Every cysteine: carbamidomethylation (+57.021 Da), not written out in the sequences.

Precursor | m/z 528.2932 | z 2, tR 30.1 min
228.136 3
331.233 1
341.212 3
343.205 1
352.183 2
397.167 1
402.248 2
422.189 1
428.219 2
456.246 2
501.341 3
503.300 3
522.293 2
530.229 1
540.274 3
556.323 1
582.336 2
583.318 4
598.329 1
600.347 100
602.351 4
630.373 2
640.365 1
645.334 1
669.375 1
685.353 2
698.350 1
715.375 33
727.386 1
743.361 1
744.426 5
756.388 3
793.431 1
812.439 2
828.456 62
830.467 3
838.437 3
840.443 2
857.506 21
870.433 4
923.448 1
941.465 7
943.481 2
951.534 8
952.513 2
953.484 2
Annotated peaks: 402.248 y3 +INR; 503.300 y4 +T; 600.347 y5 +P; 715.375 y6 +D; 828.456 y7 +L; 228.136 b2 +NI; 341.212 b3 +L; 456.246 b4 +D; 582.336 y5-18; 583.318 y5-17; 698.350 y6-17
Sequence: NILDPTINR [high, 99%]
Modified residues: none | Theoretical neutral mass: 1054.5771 Da | Matched intensity: 68% | Cleavages seen: 5 of 8 | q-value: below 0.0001 | Species: Flavobacterium johnsoniae | Measured neutral mass: 1054.572 Da | Residues whose order the peaks leave open: N1-I2, I7-R9

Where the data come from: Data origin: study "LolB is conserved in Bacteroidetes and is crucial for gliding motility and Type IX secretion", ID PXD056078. The sample was sourced from Flavobacterium johnsoniae. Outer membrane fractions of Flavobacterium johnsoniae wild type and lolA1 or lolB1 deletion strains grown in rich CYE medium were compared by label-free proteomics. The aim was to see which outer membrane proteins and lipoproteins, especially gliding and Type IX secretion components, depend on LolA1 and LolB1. Digestion was done with trypsin. The instrument was timsTOF Pro.